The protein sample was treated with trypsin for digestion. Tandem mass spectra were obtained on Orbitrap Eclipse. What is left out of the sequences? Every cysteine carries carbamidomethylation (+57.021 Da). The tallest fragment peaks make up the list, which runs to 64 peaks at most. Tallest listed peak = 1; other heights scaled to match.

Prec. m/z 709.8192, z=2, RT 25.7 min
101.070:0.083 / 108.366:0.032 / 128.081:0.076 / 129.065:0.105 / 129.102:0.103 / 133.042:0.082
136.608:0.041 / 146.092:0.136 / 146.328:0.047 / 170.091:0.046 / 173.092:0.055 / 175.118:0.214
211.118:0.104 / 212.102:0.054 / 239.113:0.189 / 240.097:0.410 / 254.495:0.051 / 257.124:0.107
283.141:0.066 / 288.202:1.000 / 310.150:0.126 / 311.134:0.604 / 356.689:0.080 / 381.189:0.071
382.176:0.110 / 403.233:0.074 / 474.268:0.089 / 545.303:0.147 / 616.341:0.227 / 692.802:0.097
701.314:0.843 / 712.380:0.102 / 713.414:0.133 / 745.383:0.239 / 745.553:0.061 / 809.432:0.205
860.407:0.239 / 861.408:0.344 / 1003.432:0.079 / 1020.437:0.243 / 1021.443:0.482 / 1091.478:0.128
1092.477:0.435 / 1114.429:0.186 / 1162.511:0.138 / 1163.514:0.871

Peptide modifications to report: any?
No.

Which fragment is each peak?
288.202 y2; 701.314 parent-NH3++; 311.134 b3-NH3; 240.097 b2-NH3; 1020.437 y9; 860.407 y8; 745.383 y7; 616.341 y6; 175.118 y1; 239.113 b2-H2O; 545.303 y5; 1162.511 y11; 1091.478 y10; 310.150 b3-H2O; 382.176 b4-NH3; 257.124 b2; 474.268 y4; 101.070 a1; 133.042 Imm-C(cam); 403.233 y3; 381.189 b4-H2O

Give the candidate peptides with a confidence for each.
QQAACDEAAADLR - 99%

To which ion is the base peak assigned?
Peak at m/z 288.202, assigned y2: the last 2 residues (LR), charge 1+.